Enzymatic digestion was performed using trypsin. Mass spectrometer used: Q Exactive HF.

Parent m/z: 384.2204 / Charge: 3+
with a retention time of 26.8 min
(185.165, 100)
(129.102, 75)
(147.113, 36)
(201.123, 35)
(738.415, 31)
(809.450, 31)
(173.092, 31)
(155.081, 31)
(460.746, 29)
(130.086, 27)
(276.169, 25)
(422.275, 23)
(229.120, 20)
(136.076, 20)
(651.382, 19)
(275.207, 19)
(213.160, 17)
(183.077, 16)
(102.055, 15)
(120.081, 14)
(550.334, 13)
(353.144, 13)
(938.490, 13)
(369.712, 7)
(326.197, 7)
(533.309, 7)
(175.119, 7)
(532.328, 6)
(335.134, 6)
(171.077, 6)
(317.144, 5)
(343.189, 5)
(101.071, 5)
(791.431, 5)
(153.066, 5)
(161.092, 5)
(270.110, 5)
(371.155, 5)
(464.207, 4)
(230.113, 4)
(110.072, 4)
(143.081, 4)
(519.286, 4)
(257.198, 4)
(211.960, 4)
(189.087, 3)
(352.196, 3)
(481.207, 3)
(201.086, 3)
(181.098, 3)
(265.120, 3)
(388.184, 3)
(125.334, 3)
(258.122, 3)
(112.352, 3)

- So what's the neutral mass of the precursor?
  A neutral mass of 1149.639 Da follows from (m/z − 1.00728) × 3.

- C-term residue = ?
  It is lysine (K).

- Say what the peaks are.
  147.113 is y1 +K; 275.207 is y2 +K; 422.275 is y3 +F; 550.334 is y4 +Q; 651.382 is y5 +T; 326.197 is y5^2+; 738.415 is y6 +S; 369.712 is y6^2+; 809.450 is y7 +A; 938.490 is y8 +E; 519.286 is y9^2+ +V; 213.160 is b2 +LV; 129.102 is y1-H2O; 130.086 is y1-NH3; 257.198 is y2-H2O; 532.328 is y4-H2O; 533.309 is y4-NH3; 791.431 is y7-H2O; 460.746 is y8-H2O^2+; 185.165 is a2; 161.092 is int. ST-CO; 171.077 is int. ST-H2O; 173.092 is int. EA-CO; 183.077 is int. EA-H2O; 189.087 is int. ST; 201.086 is int. EA; 201.123 is int. VE-CO; 229.120 is int. VE; 230.113 is int. TQ; 276.169 is int. FK; 317.144 is int. STQ; 388.184 is int. ASTQ; 101.071 is imm. Q; 102.055 is imm. E; 120.081 is imm. F

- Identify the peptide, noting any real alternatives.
  LVEASTQFKK
Assignment confidence: 0.99
Runners-up: nothing close

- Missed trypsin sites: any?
  1 missed: after K9.